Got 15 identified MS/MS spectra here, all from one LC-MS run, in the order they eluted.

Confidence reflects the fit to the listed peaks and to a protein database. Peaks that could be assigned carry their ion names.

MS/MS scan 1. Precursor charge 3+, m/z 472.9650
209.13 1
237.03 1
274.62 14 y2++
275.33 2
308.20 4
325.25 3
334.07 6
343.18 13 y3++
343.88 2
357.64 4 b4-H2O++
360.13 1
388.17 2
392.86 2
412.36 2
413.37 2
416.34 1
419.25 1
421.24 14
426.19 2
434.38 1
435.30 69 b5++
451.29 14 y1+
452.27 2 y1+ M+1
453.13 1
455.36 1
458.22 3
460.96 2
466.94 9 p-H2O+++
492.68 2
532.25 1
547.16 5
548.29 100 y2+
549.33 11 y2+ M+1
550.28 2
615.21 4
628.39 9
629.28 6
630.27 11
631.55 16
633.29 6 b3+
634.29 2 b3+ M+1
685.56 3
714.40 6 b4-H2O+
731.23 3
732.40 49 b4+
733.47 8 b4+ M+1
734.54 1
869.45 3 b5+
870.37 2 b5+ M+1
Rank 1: (+304.21)-NITVHPK(+304.21)
Match confidence: confident, 99%
Mods: an iTRAQ 8-plex tag on the N-terminus and an iTRAQ 8-plex tag on K7
Molecular formula: C50[13C]14H109N17[15N]2O16
Theoretical neutral mass: 1415.8710 Da
Protein match: Translation machinery-associated protein 16 (TMA16, Q08687)
Measured neutral mass: 1415.873 Da

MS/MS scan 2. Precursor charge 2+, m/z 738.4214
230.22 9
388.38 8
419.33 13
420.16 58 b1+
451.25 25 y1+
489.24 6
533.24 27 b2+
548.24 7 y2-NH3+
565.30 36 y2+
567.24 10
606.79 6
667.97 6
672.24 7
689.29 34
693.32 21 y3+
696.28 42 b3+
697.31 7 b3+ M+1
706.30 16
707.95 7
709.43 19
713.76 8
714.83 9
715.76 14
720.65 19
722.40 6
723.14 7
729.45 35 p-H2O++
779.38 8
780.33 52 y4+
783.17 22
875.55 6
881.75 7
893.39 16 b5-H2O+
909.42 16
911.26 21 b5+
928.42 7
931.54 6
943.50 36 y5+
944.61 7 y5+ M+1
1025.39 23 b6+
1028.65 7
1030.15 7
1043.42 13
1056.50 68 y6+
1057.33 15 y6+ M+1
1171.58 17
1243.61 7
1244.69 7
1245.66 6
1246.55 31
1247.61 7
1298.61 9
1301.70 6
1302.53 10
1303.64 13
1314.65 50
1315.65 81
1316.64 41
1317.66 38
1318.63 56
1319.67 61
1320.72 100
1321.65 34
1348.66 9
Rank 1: (+304.21)-DLYSQNK(+304.21)
Match confidence: confident, 99%
Mods: an iTRAQ 8-plex tag on the N-terminus and an iTRAQ 8-plex tag on K7
Molecular formula: C51[13C]14H106N16[15N]2O20
Theoretical neutral mass: 1474.8241 Da
Protein match: Ribose-phosphate pyrophosphokinase 1 (PRS1, P32895)
Measured neutral mass: 1474.828 Da

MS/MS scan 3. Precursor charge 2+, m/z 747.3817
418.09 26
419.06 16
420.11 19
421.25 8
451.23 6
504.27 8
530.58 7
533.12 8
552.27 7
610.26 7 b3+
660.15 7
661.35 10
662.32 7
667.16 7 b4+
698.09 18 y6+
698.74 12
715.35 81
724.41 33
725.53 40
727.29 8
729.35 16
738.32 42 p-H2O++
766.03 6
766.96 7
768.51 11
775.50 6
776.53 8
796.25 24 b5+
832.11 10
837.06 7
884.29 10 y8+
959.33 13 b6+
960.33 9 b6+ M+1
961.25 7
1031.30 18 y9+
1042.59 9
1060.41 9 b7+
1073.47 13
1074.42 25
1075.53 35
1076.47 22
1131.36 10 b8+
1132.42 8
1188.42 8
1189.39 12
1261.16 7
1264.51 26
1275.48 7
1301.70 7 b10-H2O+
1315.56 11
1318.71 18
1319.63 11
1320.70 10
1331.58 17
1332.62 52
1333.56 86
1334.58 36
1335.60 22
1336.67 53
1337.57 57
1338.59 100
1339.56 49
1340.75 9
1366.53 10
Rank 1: (+304.21)-GTFGEYTASTR
Match confidence: probable, 90%
Mods: an iTRAQ 8-plex tag on the N-terminus
Molecular formula: C58[13C]7H100N17[15N]O22
Theoretical neutral mass: 1492.7465 Da
Protein match: Damage-control phosphatase YMR027W (YMR027W, Q04371)
Measured neutral mass: 1492.749 Da

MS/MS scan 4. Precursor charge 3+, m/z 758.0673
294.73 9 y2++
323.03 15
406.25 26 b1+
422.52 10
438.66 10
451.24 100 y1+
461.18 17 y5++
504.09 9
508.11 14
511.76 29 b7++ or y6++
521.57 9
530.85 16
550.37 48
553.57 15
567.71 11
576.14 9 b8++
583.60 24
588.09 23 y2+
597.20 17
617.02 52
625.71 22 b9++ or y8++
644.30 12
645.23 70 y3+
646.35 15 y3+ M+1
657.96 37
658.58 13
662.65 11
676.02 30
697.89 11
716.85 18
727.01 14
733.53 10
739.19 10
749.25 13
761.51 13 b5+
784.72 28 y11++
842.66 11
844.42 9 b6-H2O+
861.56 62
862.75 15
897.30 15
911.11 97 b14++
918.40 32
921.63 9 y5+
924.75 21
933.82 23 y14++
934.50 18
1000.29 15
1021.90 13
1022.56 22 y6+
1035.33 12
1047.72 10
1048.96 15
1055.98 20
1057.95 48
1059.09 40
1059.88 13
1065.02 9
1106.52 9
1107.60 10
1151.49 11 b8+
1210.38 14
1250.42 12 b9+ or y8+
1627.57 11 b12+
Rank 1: (+304.21)-TPNSGTC(+57.02)EVTYIGHK(+304.21)
Match confidence: confident, 99%
Mods: an iTRAQ 8-plex tag on the N-terminus, carbamidomethylation on C7 and an iTRAQ 8-plex tag on K15
Molecular formula: C84[13C]14H158N26[15N]2O31S
Theoretical neutral mass: 2271.1779 Da
Protein match: General transcriptional corepressor TUP1 (TUP1, P16649)
Measured neutral mass: 2271.180 Da

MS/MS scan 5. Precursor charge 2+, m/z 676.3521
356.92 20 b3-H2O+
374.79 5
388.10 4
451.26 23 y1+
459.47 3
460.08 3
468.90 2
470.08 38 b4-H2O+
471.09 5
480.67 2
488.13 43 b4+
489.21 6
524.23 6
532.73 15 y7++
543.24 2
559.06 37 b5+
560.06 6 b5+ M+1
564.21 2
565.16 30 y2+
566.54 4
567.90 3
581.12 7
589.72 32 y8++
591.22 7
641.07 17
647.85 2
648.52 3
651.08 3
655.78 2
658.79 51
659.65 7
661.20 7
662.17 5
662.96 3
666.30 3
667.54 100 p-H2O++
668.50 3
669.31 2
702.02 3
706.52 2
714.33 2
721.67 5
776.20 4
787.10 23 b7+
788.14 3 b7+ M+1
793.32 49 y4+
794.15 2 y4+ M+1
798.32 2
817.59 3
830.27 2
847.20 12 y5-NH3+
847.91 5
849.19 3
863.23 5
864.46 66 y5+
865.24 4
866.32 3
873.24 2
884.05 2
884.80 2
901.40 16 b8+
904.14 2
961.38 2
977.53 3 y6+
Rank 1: (+42.01)-MNSLANNNK(+304.21)
Match confidence: confident, 99%
Mods: acetylation on the N-terminus and an iTRAQ 8-plex tag on K9
Molecular formula: C48[13C]7H94N17[15N]O19S
Theoretical neutral mass: 1350.6869 Da
Protein match: Centromere-binding protein 1 (CBF1, P17106)
Measured neutral mass: 1350.690 Da

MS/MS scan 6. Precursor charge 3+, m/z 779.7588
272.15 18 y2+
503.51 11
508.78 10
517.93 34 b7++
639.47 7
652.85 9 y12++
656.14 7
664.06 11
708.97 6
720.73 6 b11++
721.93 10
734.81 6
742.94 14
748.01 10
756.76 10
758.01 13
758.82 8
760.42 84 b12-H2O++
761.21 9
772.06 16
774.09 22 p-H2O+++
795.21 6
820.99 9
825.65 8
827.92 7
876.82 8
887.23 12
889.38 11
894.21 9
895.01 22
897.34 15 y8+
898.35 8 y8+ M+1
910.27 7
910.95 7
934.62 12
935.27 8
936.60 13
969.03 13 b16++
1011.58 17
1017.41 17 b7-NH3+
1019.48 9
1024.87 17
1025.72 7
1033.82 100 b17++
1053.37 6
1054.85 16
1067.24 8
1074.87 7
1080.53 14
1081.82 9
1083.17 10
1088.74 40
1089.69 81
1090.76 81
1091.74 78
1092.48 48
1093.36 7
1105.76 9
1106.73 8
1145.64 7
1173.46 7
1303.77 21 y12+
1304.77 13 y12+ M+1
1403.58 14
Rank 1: (+304.21)-GSNNSNRPPVIPLGTQEPR
Match confidence: probable, 90%
Mods: an iTRAQ 8-plex tag on the N-terminus
Molecular formula: C92[13C]7H165N32[15N]O32
Theoretical neutral mass: 2336.2504 Da
Protein match: COPII coat assembly protein SEC16 (SEC16, P48415)
Measured neutral mass: 2336.255 Da

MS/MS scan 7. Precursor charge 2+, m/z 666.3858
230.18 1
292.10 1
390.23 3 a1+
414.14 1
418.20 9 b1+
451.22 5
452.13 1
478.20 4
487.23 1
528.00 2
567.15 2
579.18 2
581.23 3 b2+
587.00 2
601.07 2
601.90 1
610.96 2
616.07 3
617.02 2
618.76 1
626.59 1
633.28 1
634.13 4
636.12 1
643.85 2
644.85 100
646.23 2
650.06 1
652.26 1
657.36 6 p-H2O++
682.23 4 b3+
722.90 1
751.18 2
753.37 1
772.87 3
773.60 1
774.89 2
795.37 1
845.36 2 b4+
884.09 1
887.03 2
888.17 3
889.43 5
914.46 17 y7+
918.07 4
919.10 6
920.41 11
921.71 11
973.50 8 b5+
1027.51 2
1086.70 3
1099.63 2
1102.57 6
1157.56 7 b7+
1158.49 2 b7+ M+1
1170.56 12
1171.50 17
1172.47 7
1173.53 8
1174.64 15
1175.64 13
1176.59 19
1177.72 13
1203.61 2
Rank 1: (+304.21)-LYTYQIAR
Match confidence: probable, 90%
Mods: an iTRAQ 8-plex tag on the N-terminus
Molecular formula: C55[13C]7H98N15[15N]O16
Theoretical neutral mass: 1330.7552 Da
Protein match: Protein kinase MCK1 (MCK1, P21965)
Measured neutral mass: 1330.757 Da

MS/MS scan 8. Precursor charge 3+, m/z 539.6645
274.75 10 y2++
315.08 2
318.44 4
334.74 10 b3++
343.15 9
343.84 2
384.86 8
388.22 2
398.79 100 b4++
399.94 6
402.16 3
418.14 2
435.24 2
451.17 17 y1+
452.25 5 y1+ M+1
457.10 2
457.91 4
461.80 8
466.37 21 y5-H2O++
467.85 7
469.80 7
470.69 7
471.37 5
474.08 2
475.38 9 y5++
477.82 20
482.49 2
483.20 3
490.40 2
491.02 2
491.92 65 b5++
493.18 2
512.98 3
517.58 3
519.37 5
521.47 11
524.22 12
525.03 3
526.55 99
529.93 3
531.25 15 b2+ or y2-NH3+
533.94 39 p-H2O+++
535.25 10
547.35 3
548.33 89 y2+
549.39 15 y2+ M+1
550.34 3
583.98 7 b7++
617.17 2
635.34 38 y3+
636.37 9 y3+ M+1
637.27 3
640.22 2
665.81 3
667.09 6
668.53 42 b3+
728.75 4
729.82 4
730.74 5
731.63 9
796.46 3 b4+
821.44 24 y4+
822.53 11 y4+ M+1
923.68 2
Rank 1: (+304.21)-LLHQWSPK(+304.21)
Match confidence: confident, 99%
Mods: an iTRAQ 8-plex tag on the N-terminus and an iTRAQ 8-plex tag on K8
Molecular formula: C62[13C]14H121N19[15N]2O17
Theoretical neutral mass: 1615.9660 Da
Protein match: Glutamine-dependent NAD(+) synthetase (QNS1, P38795)
Measured neutral mass: 1615.972 Da

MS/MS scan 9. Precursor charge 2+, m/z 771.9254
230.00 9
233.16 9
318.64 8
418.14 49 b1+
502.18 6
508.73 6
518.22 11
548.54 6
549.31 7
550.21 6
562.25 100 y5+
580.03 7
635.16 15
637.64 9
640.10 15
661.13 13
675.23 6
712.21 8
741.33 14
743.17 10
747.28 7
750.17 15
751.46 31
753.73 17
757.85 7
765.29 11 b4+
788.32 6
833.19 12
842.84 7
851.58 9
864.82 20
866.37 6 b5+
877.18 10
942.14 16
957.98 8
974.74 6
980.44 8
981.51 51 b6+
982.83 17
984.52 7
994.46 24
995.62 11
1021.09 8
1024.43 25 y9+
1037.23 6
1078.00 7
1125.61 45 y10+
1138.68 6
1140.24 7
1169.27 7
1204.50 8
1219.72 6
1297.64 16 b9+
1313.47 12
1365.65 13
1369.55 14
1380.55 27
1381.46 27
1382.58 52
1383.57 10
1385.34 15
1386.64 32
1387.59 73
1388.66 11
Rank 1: (+304.21)-LTFVTDTNTAR
Match confidence: confident, 98%
Mods: an iTRAQ 8-plex tag on the N-terminus
Molecular formula: C60[13C]7H111N18[15N]O22
Theoretical neutral mass: 1541.8356 Da
Protein match: Putative zinc metalloproteinase YIL108W (YIL108W, P40483)
Measured neutral mass: 1541.836 Da

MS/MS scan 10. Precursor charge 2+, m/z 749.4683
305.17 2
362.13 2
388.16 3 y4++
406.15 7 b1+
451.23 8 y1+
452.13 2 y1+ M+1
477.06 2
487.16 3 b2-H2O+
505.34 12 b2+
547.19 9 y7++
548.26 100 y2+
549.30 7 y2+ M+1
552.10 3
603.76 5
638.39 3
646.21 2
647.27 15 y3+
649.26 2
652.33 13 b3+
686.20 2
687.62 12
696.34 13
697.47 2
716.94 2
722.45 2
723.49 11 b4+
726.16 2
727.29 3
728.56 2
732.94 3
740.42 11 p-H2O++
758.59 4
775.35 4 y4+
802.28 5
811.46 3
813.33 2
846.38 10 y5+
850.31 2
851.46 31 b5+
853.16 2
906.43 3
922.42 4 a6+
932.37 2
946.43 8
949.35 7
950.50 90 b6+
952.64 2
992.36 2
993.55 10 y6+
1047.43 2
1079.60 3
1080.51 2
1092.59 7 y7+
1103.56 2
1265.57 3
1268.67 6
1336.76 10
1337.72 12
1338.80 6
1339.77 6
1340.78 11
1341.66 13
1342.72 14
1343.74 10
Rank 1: (+304.21)-TVFAQVPK(+304.21)
Match confidence: confident, 99%
Mods: an iTRAQ 8-plex tag on the N-terminus and an iTRAQ 8-plex tag on K8
Molecular formula: C56[13C]14H116N16[15N]2O17
Theoretical neutral mass: 1496.9176 Da
Protein match: Reticulon-like protein 1 (RTN1, Q04947)
Measured neutral mass: 1496.922 Da

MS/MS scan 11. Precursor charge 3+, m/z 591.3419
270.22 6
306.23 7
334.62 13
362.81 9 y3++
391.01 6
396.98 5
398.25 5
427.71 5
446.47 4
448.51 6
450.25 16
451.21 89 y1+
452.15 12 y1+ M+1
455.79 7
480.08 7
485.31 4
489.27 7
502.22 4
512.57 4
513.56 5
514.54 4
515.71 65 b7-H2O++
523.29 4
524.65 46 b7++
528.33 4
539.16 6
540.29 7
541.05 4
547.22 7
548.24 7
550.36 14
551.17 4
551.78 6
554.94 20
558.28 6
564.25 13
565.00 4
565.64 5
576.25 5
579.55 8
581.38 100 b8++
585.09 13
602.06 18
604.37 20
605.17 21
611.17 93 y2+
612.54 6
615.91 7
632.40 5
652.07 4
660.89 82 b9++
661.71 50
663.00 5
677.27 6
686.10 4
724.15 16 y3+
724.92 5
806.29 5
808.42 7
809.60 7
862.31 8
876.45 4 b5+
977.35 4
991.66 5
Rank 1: (+304.21)-TIEEVTALC(+57.02)K(+304.21)
Match confidence: confident, 98%
Mods: an iTRAQ 8-plex tag on the N-terminus, carbamidomethylation on C9 and an iTRAQ 8-plex tag on K10
Molecular formula: C63[13C]14H134N18[15N]2O24S
Theoretical neutral mass: 1771.0011 Da
Protein match: Phosphoribomutase (PRM15, Q03262)
Measured neutral mass: 1771.004 Da

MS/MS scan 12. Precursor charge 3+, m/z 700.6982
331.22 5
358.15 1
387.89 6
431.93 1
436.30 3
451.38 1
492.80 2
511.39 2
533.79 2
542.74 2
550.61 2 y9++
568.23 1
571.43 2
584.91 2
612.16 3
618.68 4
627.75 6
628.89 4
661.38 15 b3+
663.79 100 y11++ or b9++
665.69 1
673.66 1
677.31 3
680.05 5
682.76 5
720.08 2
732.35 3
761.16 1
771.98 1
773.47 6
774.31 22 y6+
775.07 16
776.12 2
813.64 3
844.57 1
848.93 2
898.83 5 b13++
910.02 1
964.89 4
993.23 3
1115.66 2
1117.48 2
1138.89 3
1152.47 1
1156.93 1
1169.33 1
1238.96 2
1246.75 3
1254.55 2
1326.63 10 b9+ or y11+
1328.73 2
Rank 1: (+304.21)-ENLIPEDPNEDIIER
Match confidence: probable, 90%
Mods: an iTRAQ 8-plex tag on the N-terminus
Molecular formula: C83[13C]7H146N23[15N]O33
Theoretical neutral mass: 2099.0689 Da
Protein match: Inner kinetochore subunit MIF2 (MIF2, P35201)
Measured neutral mass: 2099.073 Da

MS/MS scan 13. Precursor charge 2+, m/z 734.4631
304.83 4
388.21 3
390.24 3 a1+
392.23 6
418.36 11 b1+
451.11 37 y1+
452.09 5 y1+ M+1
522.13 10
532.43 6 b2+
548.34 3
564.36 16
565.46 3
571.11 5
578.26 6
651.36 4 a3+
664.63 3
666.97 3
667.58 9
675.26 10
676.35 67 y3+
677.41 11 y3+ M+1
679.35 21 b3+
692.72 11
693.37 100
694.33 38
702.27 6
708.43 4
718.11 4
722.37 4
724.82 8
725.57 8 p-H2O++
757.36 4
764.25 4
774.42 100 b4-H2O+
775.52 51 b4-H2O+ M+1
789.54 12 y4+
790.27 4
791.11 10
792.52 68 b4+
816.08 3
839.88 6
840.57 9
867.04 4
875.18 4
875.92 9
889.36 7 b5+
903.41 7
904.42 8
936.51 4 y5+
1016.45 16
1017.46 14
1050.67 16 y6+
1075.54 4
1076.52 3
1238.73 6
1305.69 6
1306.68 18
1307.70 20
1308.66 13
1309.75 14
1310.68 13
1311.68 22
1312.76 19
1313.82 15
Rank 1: (+304.21)-INFIPQK(+304.21)
Match confidence: confident, 98%
Mods: an iTRAQ 8-plex tag on the N-terminus and an iTRAQ 8-plex tag on K7
Molecular formula: C55[13C]14H114N16[15N]2O16
Theoretical neutral mass: 1466.9071 Da
Protein match: Actin cytoskeleton-regulatory complex protein SLA1 (SLA1, P32790)
Measured neutral mass: 1466.912 Da

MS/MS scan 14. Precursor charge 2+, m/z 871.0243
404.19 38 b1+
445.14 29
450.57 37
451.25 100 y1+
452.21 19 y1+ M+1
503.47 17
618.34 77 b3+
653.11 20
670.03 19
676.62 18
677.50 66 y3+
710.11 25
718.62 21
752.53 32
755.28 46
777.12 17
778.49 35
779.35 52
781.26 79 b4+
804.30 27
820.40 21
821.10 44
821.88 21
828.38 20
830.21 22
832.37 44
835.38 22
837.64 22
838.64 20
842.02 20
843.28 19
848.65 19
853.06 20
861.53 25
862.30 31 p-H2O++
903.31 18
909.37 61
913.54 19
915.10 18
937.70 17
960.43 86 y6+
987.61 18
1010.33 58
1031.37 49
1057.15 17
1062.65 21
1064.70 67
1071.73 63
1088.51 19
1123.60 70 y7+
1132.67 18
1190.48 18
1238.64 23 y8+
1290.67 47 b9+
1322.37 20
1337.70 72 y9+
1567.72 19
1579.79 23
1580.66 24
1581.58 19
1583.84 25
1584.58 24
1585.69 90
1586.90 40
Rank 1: (+304.21)-VVDYPADLIK(+304.21)
Match confidence: confident, 98%
Mods: an iTRAQ 8-plex tag on the N-terminus and an iTRAQ 8-plex tag on K10
Molecular formula: C67[13C]14H133N17[15N]2O22
Theoretical neutral mass: 1740.0283 Da
Protein match: A-factor-processing enzyme (STE23, Q06010)
Measured neutral mass: 1740.034 Da

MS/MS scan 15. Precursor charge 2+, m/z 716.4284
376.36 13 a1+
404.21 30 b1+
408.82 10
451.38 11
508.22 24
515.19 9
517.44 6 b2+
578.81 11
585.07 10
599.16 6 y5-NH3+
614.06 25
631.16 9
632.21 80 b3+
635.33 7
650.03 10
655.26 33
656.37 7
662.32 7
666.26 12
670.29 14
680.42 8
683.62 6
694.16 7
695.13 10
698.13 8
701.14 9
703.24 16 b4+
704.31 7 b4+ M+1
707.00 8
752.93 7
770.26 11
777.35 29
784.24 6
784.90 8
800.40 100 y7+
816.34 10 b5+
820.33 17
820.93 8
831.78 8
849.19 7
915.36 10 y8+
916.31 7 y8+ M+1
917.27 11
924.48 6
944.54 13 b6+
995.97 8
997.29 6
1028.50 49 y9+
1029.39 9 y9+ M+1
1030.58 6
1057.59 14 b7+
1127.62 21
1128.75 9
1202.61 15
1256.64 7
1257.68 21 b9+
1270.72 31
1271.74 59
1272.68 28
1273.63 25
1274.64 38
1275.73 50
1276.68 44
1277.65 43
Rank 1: (+304.21)-VLDALQLAER
Match confidence: confident, 99%
Mods: an iTRAQ 8-plex tag on the N-terminus
Molecular formula: C56[13C]7H110N17[15N]O19
Theoretical neutral mass: 1430.8400 Da
Protein match: U3 small nucleolar RNA-associated protein 14 (UTP14, Q04500)
Measured neutral mass: 1430.842 Da

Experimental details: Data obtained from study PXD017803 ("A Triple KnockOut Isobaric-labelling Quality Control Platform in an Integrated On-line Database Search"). Sampled organism(s): Saccharomyces cerevisiae. The study presents a quality control platform for isobaric-tag (TMTpro) quantification built on a Triple Knock-Out yeast digest standard, in which knockout channels reveal ratio compression from ion interference. Labelled standard digests are acquired with different acquisition methods to compare interference and instrument performance. Digestion was done with trypsin. Fragmentation = CID. MS2 resolution: low (0.5 m/z tolerance).